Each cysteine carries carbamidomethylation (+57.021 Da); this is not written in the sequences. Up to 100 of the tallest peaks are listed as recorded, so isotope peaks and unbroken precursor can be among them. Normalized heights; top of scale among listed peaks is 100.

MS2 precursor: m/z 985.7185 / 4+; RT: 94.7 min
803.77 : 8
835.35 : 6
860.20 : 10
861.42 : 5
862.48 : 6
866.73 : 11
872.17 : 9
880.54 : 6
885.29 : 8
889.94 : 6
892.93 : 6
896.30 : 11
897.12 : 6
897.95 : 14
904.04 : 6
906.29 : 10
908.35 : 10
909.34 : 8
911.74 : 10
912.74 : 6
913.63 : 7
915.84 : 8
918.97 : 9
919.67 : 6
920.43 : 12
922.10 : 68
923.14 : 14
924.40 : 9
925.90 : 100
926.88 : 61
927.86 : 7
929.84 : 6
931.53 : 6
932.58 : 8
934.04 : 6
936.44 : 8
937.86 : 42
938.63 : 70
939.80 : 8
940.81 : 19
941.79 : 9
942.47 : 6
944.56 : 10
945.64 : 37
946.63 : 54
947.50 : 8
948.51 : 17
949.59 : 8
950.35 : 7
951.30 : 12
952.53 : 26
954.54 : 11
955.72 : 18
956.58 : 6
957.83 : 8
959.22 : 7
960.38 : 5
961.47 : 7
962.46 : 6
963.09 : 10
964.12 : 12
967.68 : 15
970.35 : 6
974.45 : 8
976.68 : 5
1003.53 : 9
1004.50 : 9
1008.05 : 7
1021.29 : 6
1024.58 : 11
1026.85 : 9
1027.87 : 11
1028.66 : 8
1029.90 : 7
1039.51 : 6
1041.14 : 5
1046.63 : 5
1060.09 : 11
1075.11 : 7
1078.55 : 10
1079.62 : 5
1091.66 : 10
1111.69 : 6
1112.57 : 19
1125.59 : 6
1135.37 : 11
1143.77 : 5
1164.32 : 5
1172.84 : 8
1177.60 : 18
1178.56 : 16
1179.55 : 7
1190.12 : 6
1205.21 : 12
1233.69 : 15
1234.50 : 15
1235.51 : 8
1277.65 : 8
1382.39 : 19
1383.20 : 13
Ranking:
  IGYNPDTVAFVPISGWN[Deamidated]GDNMLEPSANMPWFKGWK [toss-up]
  IGYNPDTVAFVPISGWNGDN[Deamidated]MLEPSANMPWFKGWK [long shot]
Same sequence; the site is what is uncertain.
Precursor neutral mass: 3938.845 Da
Assigned peaks (best match):
| m/z | ion |
|---|---|
| 922.10 | y24+++ |
| 945.64 | b18++ |
| 948.51 | y7 |
| 949.59 | y7 isotope |
| 1060.09 | b20++ |
| 1078.55 | b10 |
| 1177.60 | b11 |
| 1178.56 | b11 isotope |
| 1205.21 | y20++ |
| 1233.69 | y21++ |
| 1382.39 | y24++ |

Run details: Source organism: Mus musculus. Experimental condition: material: pulmonary artery smooth muscle cells; genotype: BMPR2 mutant, PERK conditional knockout; treatment: hypoxia. Protease: trypsin. Data were collected on Orbitrap Fusion ETD. The fragment scans are low resolution (about ±0.5 m/z).